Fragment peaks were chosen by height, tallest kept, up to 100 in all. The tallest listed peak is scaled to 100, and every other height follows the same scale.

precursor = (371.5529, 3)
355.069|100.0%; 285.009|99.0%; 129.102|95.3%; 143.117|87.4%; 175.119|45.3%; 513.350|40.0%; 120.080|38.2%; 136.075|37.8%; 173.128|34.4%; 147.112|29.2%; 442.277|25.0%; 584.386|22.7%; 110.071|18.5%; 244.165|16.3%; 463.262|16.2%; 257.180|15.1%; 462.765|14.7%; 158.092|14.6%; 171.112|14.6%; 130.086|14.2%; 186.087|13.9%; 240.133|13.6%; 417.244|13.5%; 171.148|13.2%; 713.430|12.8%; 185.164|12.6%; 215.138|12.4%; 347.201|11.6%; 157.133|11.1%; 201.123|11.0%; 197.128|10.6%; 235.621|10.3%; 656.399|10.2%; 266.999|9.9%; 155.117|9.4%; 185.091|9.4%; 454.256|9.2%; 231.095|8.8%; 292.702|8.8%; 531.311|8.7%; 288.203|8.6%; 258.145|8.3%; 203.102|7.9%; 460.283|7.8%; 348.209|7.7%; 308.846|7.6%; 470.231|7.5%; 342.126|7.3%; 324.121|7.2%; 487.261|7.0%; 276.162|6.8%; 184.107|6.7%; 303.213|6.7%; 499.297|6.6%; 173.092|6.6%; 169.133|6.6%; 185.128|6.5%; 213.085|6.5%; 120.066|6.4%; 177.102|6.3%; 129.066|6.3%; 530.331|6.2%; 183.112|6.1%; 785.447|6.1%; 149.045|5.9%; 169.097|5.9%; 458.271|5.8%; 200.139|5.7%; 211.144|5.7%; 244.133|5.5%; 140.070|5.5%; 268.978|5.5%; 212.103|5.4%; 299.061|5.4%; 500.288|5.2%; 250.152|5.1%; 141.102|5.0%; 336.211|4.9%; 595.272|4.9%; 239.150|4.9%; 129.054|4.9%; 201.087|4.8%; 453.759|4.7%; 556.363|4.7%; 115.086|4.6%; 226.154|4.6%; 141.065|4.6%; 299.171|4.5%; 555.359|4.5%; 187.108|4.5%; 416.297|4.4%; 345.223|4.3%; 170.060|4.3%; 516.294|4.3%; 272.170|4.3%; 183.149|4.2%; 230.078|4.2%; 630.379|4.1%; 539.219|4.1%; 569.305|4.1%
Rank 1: GLQTEAPLKR
Reliability: 0.99
Formula: C48H85N15O15
Bond coverage: 8 of 9
Precursor neutral mass: 1111.637 Da
Peptide ends: one end was not made by the enzyme
Annotated peaks:
- a(2), 143.117
- y(1)-NH3, 158.092
- b(2), 171.112
- y(1), 175.119
- y(3)-NH3++, 200.139
- y(4)++, 257.180
- b(3), 299.171
- y(2), 303.213
- y(6)-H2O++, 348.209
- y(3), 416.297
- y(8)-H2O++, 462.765
- y(8)-NH3++, 463.262
- y(4), 513.350
- y(5), 584.386
- y(6), 713.430

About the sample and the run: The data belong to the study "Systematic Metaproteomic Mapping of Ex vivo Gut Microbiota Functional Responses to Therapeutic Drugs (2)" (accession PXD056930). Experimental condition: organism: human gut metagenome; material: feces (ex vivo cultured gut microbiota). Cleaved with trypsin. Spectra from Orbitrap Exploris 480, fragmentation method HCD.